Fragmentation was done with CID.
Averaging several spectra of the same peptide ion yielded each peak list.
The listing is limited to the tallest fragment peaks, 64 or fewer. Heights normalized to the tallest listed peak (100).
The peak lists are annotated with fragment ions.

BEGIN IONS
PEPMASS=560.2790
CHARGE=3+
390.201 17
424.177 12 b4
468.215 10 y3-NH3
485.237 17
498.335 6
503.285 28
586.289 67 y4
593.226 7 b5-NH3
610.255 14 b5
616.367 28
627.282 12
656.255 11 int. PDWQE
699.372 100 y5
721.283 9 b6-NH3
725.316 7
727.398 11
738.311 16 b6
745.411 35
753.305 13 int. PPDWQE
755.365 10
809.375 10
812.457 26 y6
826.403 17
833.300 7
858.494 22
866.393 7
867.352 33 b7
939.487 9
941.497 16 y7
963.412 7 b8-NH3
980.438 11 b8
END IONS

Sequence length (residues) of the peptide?
Number of residues: 13.

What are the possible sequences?
NPPDWQEILTYFR (confidence 0.99)

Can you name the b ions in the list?
b4, b5, b6, b7 and b8.